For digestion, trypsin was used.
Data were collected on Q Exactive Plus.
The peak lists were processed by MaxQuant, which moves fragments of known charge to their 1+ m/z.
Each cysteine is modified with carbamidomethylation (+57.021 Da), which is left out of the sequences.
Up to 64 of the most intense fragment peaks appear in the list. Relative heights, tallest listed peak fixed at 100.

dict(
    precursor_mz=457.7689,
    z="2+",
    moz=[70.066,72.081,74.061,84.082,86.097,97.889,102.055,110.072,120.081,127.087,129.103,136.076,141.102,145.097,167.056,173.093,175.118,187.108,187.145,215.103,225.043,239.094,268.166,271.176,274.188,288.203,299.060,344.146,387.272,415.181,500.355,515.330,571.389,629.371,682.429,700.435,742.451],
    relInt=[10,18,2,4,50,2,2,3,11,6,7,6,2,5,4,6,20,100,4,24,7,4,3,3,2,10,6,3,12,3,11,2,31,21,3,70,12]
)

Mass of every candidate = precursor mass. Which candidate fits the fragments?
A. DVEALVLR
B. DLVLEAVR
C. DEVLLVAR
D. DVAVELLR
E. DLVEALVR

Answer A: DVEALVLR. b and y ions with a match: 9 for A, 2 for B, 3 for C, 4 for D and 3 for E.

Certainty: confident, 99%
What each peak is: a2 = 187.108, y6 = 700.435, L/I immonium = 86.097, y5 = 571.389, b2 = 215.103, y1 = 175.118, V immonium = 72.081, y3 = 387.272, y4 = 500.355, y2 = 288.203, y6-H2O = 682.429, b4 = 415.181, y2-NH3 = 271.176, b3 = 344.146, E immonium = 102.055